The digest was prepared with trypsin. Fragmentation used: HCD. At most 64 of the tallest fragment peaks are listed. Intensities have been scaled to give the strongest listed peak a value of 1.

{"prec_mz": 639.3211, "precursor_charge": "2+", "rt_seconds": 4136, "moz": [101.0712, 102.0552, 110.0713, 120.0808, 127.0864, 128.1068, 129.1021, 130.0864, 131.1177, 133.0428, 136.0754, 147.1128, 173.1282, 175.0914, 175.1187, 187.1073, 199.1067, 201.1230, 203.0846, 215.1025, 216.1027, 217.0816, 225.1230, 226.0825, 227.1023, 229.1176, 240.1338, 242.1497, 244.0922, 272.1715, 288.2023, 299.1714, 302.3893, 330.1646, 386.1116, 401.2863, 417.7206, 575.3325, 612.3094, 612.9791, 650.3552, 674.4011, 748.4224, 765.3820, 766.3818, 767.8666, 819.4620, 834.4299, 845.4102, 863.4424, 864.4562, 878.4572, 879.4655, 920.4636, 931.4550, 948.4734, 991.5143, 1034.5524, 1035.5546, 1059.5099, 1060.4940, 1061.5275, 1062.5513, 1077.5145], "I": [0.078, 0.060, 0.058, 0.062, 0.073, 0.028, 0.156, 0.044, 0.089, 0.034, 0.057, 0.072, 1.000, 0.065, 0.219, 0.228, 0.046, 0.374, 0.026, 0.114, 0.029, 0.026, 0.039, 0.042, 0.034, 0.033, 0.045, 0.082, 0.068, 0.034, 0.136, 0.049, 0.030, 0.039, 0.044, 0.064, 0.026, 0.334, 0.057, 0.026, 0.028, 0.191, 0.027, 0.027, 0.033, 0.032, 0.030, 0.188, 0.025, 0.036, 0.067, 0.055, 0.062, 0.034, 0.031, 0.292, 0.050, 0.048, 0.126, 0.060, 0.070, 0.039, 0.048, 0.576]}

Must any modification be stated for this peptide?
Yes: carbamidomethylation on C5 and propionamide on C7.

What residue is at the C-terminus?
Arginine (R)

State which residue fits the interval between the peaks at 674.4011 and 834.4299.
The match is cysteine (C) with carbamidomethylation: gap 160.0288, residue mass 160.0306.

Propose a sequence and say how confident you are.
{"TVENC(+57.02)VC(+71.04)ILR": "90%"}

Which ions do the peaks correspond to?
102.0552: E immonium | 133.0428: C(cam) immonium | 173.1282: a(2) | 175.1187: y(1) | 201.1230: b(2) | 226.0825: internal EN-H2O | 229.1176: internal VE | 244.0922: internal EN | 288.2023: y(2) | 330.1646: b(3) | 401.2863: y(3) | 417.7206: y(6)^2 | 575.3325: y(4) | 674.4011: y(5) | 834.4299: y(6) | 931.4550: y(7)-NH3 | 948.4734: y(7) | 1059.5099: y(8)-H2O | 1060.4940: y(8)-NH3 | 1077.5145: y(8)

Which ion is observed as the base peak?
For m/z 173.1282, the assignment is a(2): the first 2 residues (TV), charge 1+, minus CO.

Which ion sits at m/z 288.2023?
The signal at m/z 288.2023 is annotated y(2): the last 2 residues (LR), charge 1+.